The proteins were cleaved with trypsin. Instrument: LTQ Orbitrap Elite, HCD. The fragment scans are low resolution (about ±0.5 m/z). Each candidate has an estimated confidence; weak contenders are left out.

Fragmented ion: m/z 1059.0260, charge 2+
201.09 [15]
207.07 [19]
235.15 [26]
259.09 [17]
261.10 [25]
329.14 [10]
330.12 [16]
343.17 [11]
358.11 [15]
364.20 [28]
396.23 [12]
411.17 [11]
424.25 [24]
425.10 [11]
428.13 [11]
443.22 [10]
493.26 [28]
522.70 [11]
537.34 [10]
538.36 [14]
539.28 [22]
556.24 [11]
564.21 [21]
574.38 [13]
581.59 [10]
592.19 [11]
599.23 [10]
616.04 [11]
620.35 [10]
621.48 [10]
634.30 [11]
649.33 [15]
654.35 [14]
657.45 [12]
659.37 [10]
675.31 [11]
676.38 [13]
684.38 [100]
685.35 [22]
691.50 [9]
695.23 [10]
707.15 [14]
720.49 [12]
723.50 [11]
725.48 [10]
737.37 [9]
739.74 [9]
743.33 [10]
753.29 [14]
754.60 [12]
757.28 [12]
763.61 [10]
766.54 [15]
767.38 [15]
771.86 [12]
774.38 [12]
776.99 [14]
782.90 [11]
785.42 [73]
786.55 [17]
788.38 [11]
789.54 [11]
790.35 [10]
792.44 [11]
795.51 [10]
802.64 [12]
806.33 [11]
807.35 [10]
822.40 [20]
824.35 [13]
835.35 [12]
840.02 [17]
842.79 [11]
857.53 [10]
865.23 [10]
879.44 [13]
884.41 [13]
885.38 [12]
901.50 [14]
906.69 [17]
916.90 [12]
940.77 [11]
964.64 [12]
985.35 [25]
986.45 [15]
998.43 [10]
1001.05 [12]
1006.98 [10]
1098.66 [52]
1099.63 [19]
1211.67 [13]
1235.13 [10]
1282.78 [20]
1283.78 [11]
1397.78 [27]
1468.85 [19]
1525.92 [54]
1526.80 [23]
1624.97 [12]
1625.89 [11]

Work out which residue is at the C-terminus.
Lysine (K)

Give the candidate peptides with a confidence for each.
YAEEVGADAILTVTPYYNK, probability 99%

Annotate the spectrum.
mz,ion
207.07,a2
235.15,b2
261.10,y2
364.20,b3
424.25,y3
493.26,b4
564.21,a5
574.38,b5-H2O
592.19,b5
649.33,b6
684.38,y5
685.35,y5 M+1
720.49,b7
763.61,y14^2
767.38,y6-H2O
785.42,y6
786.55,y6 M+1
835.35,b8
884.41,y7
1098.66,y9
1099.63,y9 M+1
1211.67,y10
1282.78,y11
1283.78,y11 M+1
1397.78,y12
1468.85,y13
1525.92,y14
1526.80,y14 M+1
1624.97,y15
1625.89,y15 M+1

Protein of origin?
4-hydroxy-tetrahydrodipicolinate synthase (dapA, B8I6L6, Ruminiclostridium cellulolyticum), residues 94 to 112.